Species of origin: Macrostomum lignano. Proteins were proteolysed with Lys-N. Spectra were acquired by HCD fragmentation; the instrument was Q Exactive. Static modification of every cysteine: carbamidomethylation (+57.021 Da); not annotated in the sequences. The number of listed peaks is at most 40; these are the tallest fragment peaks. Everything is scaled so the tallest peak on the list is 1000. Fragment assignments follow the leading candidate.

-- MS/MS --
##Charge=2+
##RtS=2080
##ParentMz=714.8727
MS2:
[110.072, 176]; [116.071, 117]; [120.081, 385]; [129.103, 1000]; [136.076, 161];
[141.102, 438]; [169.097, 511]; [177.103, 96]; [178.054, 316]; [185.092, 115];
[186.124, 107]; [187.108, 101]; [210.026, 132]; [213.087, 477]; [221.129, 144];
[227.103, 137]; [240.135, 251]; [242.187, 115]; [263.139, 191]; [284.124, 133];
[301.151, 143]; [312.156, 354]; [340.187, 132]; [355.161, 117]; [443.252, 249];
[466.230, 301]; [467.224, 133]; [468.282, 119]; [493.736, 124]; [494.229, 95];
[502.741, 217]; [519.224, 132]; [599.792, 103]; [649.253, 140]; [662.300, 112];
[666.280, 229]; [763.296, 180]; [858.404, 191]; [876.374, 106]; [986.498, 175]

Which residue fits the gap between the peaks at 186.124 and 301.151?
The interval measures 115.027 and matches aspartate (D), residue mass 115.027.

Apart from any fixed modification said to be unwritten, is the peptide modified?
The answer is no.

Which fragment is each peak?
{"b2-NH3": 169.097, "b2": 186.124, "b3-NH3": 284.124, "b3": 301.151, "int PDV": 312.156, "int PEL": 340.187, "y4": 443.252, "int PELK": 468.282, "b5": 519.224, "b11++": 599.792, "b8": 858.404, "b9": 986.498}

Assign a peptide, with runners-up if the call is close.
KGDMSPELKPDVL
Confidence: 99%
Other candidates: none in contention

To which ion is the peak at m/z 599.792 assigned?
m/z 599.792: b11++, the first 11 residues (KGDMSPELKPD), charge 2+.

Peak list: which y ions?
y4.

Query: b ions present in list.
b2, b3, b5, b8, b9 and b11.

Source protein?
Dynein light chain (BOX15_Mlig021901g1, A0A267F0U4), residues 31 to 43 (not unique: other genes encoding it, 5).